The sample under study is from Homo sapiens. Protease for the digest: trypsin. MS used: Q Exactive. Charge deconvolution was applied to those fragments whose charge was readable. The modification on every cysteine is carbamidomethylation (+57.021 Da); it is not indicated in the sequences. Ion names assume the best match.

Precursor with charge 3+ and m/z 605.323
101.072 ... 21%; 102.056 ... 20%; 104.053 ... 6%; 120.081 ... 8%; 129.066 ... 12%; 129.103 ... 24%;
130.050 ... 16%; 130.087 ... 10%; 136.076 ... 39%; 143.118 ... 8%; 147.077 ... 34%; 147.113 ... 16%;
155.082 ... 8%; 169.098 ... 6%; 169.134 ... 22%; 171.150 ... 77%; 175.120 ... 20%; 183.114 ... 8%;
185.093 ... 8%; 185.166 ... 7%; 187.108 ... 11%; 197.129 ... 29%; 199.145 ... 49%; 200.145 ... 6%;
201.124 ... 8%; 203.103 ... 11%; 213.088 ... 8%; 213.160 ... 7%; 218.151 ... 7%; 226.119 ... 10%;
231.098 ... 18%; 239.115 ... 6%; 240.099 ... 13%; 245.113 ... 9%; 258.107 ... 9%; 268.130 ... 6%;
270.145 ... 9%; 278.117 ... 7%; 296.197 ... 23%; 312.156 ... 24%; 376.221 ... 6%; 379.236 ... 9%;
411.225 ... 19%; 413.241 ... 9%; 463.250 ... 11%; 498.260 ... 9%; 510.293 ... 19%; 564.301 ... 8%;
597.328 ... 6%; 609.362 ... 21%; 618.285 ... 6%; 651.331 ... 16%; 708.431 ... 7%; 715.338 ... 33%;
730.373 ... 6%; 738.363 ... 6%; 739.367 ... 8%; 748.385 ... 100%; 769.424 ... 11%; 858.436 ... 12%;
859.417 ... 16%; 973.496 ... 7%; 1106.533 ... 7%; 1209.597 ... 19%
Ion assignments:
147.113	y(1)+
218.151	y(2)+
376.221	y(4)+
463.250	y(5)+
564.301	y(6)+
651.331	y(7)+
748.385	y(8)+
1106.533	y(11)+
199.145	b(2)+
413.241	b(4)+
510.293	b(5)+
609.362	b(6)+
708.431	b(7)+
129.103	y(1)-H2O+
130.087	y(1)-NH3+
201.124	y(2)-NH3+
730.373	y(8)-H2O+
858.436	y(9)-H2O+
859.417	y(9)-NH3+
171.150	a(2)+
169.134	PV-CO internal
185.093	PS internal
197.129	PV internal
203.103	TE-CO internal
213.088	DP internal
226.119	QP internal
231.098	TE internal
240.099	EQ-H2O internal
258.107	EQ internal
296.197	PVV internal
312.156	VDP internal
411.225	VVDP internal
101.072	imm Q
102.056	imm E
Best candidate: VVVDPVVTEQPSTSSAAK
Match probability: 99%
Chemical formula: C78H132N20O29; Theoretical neutral mass: 1812.9469 Da; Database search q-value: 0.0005; Protein's organism: Homo sapiens; Measured neutral mass: 1812.947 Da